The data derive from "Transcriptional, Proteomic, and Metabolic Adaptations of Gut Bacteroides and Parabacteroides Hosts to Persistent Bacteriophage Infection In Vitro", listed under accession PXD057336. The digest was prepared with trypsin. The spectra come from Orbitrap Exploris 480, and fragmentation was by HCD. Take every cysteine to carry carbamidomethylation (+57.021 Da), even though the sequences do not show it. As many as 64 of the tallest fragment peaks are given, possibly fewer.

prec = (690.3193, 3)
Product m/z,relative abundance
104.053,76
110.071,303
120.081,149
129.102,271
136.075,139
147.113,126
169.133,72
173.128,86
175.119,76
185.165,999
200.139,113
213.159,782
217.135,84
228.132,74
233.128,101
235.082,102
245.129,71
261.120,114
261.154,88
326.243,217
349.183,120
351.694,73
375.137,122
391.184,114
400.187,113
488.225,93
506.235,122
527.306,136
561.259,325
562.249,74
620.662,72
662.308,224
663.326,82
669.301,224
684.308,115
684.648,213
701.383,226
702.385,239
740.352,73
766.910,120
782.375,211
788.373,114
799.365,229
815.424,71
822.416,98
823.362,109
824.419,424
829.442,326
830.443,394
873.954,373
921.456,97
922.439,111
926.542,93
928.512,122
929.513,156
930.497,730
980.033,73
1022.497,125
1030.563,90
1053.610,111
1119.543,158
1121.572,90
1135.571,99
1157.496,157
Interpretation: HN(-17.03)GTIYLMDEIHTPDSSR, moderate, 70% or other, very low, 30%
Identified fragments:
y5: 561.259
immonium H: 110.071
y7: 799.365
b6: 669.301
y6: 662.308
parent-17^3: 684.648
b7: 782.375
b10: 1157.496
immonium Y: 136.075
b4-18: 375.137
b5: 506.235
y3: 349.183
parent-18^3: 684.308
y7-18^2: 391.184
y7^2: 400.187
b2: 235.082
b5-18: 488.225
y1: 175.119
immonium M: 104.053